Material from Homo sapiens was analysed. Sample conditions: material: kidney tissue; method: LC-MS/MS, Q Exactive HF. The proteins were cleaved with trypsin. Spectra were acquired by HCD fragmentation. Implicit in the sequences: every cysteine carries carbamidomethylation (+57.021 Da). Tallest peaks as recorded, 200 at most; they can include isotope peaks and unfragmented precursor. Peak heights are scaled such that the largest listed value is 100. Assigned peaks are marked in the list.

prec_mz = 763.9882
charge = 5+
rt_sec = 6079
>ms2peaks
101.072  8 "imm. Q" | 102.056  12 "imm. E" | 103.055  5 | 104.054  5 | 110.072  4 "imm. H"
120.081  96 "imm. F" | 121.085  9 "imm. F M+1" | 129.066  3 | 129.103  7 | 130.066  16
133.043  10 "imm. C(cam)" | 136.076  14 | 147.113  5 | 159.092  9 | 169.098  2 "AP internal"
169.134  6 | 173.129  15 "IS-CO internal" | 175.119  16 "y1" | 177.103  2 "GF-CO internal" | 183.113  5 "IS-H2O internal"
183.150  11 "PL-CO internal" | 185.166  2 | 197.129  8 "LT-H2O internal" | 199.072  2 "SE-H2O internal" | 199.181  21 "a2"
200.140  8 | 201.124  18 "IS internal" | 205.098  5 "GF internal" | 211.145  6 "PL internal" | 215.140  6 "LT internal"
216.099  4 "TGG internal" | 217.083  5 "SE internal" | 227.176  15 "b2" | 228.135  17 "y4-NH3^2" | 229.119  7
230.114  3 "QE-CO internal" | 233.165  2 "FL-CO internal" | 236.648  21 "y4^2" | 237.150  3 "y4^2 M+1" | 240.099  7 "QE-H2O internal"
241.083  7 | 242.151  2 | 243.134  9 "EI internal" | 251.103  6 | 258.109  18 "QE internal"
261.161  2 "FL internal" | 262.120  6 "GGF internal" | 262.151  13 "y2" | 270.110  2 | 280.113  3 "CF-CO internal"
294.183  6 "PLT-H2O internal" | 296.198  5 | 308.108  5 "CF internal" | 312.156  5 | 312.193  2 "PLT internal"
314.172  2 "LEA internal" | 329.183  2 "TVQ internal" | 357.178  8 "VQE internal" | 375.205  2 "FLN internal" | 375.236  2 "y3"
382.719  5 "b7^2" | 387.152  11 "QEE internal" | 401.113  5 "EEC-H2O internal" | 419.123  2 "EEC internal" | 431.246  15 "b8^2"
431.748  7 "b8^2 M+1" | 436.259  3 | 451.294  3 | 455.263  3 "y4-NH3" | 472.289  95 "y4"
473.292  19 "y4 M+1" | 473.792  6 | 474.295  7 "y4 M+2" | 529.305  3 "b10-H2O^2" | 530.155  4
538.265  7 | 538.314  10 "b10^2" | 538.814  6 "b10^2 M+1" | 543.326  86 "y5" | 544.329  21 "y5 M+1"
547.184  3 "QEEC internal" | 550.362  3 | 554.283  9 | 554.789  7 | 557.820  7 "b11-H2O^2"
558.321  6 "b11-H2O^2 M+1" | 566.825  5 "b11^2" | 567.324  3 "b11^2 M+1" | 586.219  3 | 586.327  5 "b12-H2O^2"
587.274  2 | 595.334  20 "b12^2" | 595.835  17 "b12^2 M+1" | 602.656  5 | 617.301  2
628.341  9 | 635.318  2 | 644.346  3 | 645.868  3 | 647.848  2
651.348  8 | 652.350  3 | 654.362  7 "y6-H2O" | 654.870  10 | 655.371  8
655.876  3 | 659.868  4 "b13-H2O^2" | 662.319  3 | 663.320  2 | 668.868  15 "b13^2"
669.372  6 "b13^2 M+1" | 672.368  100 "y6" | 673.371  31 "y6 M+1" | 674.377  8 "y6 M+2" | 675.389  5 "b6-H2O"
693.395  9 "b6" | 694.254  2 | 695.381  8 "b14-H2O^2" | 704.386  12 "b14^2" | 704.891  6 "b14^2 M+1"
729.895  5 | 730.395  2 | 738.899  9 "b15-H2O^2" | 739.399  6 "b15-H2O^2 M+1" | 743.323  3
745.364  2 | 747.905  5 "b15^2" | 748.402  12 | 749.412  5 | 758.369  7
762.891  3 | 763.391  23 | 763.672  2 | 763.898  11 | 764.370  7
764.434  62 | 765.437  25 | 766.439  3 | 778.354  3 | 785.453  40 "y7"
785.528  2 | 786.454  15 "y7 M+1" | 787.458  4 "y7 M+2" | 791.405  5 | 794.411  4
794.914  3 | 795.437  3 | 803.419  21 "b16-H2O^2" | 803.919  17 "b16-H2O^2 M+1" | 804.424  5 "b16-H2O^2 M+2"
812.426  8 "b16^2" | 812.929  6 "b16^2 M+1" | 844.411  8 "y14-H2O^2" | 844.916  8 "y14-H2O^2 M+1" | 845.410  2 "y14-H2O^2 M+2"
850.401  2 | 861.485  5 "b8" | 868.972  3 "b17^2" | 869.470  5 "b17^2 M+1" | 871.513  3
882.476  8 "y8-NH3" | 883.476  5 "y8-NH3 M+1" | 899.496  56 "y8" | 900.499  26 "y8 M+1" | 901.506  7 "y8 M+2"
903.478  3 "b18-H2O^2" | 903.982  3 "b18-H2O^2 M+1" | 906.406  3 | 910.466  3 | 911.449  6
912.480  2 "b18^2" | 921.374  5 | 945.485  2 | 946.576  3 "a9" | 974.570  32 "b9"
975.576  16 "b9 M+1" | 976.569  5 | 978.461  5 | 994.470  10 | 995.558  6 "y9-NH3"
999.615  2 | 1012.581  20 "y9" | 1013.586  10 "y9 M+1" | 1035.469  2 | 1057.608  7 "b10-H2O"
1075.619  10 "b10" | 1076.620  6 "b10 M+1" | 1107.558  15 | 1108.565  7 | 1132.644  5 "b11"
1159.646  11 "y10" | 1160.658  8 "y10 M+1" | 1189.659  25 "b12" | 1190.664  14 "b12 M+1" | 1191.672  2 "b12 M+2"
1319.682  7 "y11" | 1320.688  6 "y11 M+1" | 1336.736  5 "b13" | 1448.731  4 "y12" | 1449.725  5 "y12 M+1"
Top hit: LLISHEAPLTGGFASEISSTVQEECFLNLEAPISR
Confidence: 99%
Modified residues: only the fixed ones; Explained intensity: 75%; Bond coverage: 26 of 34; Organism: Homo sapiens; Precursor neutral mass: 3814.905 Da; Order not shown by the fragments: I3-E6, S19-E23